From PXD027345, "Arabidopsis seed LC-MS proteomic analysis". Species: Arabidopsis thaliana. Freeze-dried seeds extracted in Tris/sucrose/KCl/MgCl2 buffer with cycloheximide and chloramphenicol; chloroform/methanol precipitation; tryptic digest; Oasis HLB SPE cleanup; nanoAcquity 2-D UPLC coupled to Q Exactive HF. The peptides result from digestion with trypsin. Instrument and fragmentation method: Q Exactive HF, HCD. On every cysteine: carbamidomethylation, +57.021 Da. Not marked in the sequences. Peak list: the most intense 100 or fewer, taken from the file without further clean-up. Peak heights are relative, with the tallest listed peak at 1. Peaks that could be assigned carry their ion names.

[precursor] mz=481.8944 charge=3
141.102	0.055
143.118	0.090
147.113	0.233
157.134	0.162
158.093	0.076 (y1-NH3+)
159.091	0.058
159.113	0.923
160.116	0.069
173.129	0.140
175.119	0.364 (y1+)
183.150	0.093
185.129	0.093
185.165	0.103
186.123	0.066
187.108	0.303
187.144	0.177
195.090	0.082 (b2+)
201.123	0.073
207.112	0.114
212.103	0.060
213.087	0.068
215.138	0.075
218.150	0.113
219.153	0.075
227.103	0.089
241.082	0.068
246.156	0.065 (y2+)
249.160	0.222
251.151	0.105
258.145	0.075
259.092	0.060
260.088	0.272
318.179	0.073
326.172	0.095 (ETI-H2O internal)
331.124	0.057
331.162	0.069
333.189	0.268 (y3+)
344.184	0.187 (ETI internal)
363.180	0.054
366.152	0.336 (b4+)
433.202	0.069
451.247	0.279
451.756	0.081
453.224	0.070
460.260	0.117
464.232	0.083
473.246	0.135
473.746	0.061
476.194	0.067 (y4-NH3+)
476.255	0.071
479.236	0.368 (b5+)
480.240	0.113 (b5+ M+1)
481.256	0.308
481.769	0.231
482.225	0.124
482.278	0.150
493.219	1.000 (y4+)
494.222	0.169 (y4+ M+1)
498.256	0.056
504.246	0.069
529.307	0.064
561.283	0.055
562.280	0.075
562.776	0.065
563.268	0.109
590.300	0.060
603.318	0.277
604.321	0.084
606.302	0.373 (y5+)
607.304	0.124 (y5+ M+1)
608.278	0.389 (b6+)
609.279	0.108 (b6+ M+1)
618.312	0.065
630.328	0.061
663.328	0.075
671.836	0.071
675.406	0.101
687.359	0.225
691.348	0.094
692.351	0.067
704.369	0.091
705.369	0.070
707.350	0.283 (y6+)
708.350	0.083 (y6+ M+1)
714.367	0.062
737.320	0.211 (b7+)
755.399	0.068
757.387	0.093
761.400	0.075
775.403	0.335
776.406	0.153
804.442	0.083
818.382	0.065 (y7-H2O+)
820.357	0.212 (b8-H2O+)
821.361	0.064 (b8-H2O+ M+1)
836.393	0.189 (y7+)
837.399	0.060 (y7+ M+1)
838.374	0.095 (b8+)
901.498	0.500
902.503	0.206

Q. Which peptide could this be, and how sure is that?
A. HGNGLEETICSAR 0.99

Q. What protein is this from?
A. 12S seed storage protein CRA1 (CRA1, P15455), residues 280 to 292 (not unique: other genes encoding it, 5).

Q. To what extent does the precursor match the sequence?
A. The calculated value is m/z 481.8930, and the resulting error is +2.9 ppm.